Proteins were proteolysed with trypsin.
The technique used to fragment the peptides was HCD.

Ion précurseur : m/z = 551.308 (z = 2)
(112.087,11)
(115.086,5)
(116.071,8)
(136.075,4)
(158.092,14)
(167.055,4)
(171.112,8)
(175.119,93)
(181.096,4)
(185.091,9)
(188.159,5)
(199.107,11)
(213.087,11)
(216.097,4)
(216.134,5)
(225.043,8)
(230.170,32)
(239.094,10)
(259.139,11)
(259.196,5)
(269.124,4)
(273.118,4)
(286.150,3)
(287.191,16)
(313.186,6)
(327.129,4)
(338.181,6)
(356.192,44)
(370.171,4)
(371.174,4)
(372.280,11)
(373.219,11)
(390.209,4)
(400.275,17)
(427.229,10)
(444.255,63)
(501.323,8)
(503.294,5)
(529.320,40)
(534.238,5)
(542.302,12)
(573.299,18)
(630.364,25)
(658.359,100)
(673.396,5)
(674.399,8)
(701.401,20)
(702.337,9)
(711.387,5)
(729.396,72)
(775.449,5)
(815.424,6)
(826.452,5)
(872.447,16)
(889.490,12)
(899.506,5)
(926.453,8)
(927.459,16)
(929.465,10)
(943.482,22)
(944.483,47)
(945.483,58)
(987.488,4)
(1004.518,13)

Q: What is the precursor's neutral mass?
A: 1100.601 Da, found by subtracting 1.00728 from the m/z and multiplying the difference by 2.

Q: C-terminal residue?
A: R, arginine.

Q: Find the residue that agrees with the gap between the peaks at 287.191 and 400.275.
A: The match is leucine or isoleucine (L/I): gap 113.084, residue mass 113.084.

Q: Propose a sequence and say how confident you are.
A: (+229.16)-GLEEAPTR, confident

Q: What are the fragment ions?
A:
- 175.12: y_1
- 373.22: y_3
- 444.26: y_4
- 573.30: y_5
- 702.34: y_6
- 815.42: y_7
- 287.19: b_1
- 400.28: b_2
- 529.32: b_3
- 658.36: b_4
- 729.40: b_5
- 826.45: b_6
- 158.09: y_1-NH3
- 259.14: y_2-NH3
- 356.19: y_3-NH3
- 427.23: y_4-NH3
- 711.39: b_5-H2O
- 259.20: a_1
- 372.28: a_2
- 501.32: a_3
- 630.36: a_4
- 701.40: a_5
- 542.30: precursor-H2O^2
- 171.11: PT-CO internal
- 181.10: PT-H2O internal
- 199.11: PT internal
- 112.09: immonium R-NH3
- 230.17: cleaved tag

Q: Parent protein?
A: Uncharacterized protein (CHLRE_01g052150v5, A0A2K3E846), residues 618 to 625.

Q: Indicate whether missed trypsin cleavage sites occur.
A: None present.